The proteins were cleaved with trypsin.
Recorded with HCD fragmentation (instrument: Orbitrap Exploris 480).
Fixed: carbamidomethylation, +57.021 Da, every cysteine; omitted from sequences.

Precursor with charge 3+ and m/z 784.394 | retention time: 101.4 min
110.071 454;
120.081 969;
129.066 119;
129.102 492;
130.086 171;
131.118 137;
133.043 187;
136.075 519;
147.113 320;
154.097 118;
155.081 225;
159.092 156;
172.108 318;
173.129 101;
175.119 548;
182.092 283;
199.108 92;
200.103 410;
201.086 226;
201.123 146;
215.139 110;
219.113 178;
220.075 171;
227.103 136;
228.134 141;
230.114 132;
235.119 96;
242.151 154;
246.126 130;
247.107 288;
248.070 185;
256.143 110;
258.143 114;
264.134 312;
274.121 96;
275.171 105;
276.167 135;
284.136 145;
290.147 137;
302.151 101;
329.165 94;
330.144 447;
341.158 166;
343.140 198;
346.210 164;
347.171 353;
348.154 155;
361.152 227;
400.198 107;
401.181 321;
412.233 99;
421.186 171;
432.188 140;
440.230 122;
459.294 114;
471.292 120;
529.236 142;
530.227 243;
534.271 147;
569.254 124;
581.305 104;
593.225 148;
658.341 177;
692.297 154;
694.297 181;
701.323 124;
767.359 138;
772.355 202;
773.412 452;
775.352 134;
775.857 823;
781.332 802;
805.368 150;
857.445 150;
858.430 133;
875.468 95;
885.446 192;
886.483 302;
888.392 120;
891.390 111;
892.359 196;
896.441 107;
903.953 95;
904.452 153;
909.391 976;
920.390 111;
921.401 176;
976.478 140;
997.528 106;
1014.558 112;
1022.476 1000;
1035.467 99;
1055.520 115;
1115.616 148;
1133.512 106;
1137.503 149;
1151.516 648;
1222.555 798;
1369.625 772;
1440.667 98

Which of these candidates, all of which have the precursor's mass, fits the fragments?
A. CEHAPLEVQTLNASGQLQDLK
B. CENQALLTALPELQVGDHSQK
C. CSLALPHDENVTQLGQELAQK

The peptide is CSLALPHDENVTQLGQELAQK (C). Matched b and y ions stand at 2 for A, 2 for B and 14 for C.

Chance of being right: 99%
Interpreted peaks: 110.071 (Imm-H); 129.102 (y1-H2O); 130.086 (y1-NH3); 133.043 (a1); 147.113 (y1); 220.075 (a2); 248.070 (b2); 258.143 (y2-NH3); 275.171 (y2); 343.140 (b3-H2O); 346.210 (y3); 361.152 (b3); 432.188 (b4); 459.294 (y4); 569.254 (b10^2+); 773.412 (y7); 886.483 (y8); 903.953 (y16^2+); 904.452 (y16^2+ 13C); 997.528 (y9-NH3); 1014.558 (y9); 1115.616 (y10); 1137.503 (b10)
Looks chimeric with: QAFAELQSCLMDR (2+), giving 175.119 (y1); 200.103 (b2); 290.147 (y2); 347.171 (b3); 421.186 (y3); 534.271 (y4); 694.297 (y5); 781.332 (y6); 909.391 (y7); 1022.476 (y8); 1151.516 (y9); 1222.555 (y10); 1369.625 (y11); 1440.667 (y12)